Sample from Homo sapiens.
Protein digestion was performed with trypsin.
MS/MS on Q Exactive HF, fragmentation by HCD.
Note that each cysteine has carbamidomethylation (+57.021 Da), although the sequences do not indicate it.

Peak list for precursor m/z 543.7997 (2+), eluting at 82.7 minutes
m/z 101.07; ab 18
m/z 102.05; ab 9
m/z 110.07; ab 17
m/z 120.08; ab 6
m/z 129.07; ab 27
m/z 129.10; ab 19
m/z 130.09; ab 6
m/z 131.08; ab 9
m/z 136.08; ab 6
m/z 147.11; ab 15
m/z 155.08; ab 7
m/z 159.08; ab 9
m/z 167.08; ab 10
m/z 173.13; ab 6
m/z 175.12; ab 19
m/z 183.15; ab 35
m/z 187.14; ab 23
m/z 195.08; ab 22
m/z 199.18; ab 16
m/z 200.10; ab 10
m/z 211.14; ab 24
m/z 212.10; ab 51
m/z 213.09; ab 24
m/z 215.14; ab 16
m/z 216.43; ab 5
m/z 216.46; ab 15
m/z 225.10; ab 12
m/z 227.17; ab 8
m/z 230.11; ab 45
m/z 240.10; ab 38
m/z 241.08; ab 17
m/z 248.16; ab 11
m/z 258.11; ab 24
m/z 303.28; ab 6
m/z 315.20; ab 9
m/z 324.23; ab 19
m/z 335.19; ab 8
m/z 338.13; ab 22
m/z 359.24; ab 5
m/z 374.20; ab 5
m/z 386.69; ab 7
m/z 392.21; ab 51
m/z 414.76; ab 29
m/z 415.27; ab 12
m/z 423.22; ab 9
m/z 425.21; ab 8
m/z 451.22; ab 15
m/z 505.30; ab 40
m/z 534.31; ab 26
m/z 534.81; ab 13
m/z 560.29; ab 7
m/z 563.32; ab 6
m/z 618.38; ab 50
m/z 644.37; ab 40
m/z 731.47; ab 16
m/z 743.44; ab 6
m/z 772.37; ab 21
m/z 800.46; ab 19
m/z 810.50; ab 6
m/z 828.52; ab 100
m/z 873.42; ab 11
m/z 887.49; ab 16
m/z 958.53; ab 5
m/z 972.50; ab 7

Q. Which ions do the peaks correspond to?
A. 175.12 (y1) | 359.24 (y3) | 644.37 (y6) | 743.44 (y7) | 800.46 (y8) | 887.49 (y9) | 958.53 (y10) | 129.07 (b2) | 200.10 (b3) | 425.21 (b6-H2O) | 101.07 (a2) | 102.05 (immonium E)

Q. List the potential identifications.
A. GAASGVVGELAR - high, 99%

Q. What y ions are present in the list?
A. y1, y3, y6, y7, y8, y9 and y10.

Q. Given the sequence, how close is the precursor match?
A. Since the calculated m/z is 543.7987, the error works out to +1.8 ppm.